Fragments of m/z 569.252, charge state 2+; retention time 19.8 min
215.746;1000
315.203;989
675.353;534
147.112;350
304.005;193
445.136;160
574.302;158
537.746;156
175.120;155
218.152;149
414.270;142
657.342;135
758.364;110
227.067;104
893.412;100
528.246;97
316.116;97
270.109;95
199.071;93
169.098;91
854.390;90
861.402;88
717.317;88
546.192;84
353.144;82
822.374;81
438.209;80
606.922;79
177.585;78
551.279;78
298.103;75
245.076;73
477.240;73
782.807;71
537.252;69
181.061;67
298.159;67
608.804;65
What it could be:
1. EDAM[Oxidation]TC[Carbamidomethyl]VPAK	0.99
Intensity explained: 55%
Backbone bonds with an ion: 8 of 9
Protein: DIAPH1 protein (A0ABI0P1R2)
Precursor neutral mass: 1136.489 Da
Order not fixed by the main ion series: E1-D2
Annotated peaks:
  147.112 y1
  169.098 int(PA)
  218.152 y2
  227.067 b2-H2O
  245.076 b2
  298.103 b3-H2O
  315.203 y3
  316.116 b3
  414.270 y4
  438.209 y8-H2O++
  445.136 b4-H2O
  537.252 precursor-CH4SO++
  546.192 b5-H2O
  574.302 y5
  657.342 y6-H2O
  675.353 y6
  822.374 y7
  893.412 y8

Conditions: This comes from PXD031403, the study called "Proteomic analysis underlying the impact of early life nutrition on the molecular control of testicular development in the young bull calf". Sample organism: Bos taurus. Experimental condition: material: testes parenchyma. Protease used: trypsin. Fragment spectra were generated by HCD and measured on Q Exactive.